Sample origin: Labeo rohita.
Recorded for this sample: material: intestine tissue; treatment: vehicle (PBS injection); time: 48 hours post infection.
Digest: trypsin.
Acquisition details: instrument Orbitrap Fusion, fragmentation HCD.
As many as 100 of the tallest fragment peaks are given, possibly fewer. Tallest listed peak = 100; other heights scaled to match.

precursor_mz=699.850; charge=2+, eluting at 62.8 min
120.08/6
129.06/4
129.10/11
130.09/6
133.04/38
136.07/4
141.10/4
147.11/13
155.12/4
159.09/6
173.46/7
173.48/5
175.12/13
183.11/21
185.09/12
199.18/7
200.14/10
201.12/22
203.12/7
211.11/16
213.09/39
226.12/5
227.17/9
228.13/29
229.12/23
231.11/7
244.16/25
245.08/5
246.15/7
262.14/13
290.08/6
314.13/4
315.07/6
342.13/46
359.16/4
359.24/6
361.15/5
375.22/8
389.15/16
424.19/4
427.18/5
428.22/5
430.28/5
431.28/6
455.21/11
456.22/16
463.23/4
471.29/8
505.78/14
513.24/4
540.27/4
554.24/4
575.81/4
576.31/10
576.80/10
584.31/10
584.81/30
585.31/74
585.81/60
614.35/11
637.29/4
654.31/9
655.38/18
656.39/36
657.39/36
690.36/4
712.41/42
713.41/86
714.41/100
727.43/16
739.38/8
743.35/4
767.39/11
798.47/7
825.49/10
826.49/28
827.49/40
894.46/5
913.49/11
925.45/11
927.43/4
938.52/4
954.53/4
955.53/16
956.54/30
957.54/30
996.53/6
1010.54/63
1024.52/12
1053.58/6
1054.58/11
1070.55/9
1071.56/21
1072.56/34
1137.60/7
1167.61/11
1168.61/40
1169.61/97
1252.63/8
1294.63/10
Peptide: VEC[Carbamidomethyl]PDVDINLPK, 90%
Mods: carbamidomethylation on C3 | Elemental formula: C60H99N15O21S | Calculated mass: 1397.6861 Da | Explained intensity: 17% | Bonds covered: 7 of 11 | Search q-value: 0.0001 | Residues the ladder does not order: V1-E2, V6-I8, N9-L10
Peaks accounted for:
1010.54	y9
133.04	imm(C(cam))
244.16	y2
229.12	b2
201.12	a2
389.15	b3
211.11	b2-18
505.78	y9^2
147.11	y1
913.49	y8
129.10	y1-18
471.29	y4
798.47	y7
130.09	y1-17
361.15	a3